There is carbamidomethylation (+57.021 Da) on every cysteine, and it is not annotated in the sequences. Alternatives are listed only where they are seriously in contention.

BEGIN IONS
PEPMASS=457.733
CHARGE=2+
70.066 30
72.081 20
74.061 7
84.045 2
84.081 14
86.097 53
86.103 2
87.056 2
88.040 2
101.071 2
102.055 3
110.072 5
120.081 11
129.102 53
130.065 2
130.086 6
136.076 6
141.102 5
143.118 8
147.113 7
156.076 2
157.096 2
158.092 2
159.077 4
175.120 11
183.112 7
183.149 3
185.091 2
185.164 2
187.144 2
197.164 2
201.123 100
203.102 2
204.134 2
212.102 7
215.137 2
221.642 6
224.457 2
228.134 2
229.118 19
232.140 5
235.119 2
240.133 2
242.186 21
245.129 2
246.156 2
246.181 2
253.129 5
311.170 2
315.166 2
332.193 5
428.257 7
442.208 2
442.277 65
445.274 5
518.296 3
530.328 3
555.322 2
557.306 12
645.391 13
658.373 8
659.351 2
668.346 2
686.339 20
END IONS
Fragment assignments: y1 +R at 175.120, y2 +G at 232.140, y4 +PI at 442.277, y4^2 at 221.642, y5 +D at 557.306, y6 +E at 686.339, b2 +DL at 229.118, y1-17 at 158.092, a1 at 88.040, a2 at 201.123, imm. P at 70.066, imm. E-18 at 84.045, imm. L/I at 86.097, imm. E at 102.055
Best candidate: DLEDPIGR [fairly high]
Mods: none
Calculated monoisotopic mass: 913.4505 Da
Matched intensity: 54%
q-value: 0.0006
Observed mass: 913.451 Da

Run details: Derived from Verticillium dahliae JR2. The study tests whether the clock proteins Frq and Frh of the plant pathogenic fungus Verticillium dahliae form a complex, and whether this depends on arginine 806 of Frh. GFP pull-downs from strains expressing Frh-GFP or Frh(R806H)-GFP were compared with a wild-type control carrying free GFP, in three biological replicates. The sample: strain: JR2; material: mycelium; medium: simulated xylem medium; time: 2 days; extract: GFP pull-down eluate. Peptides were generated by digestion with trypsin. The instrument used was Q Exactive HF. Fragment peaks have been charge-reduced to 1+ wherever their charge could be determined.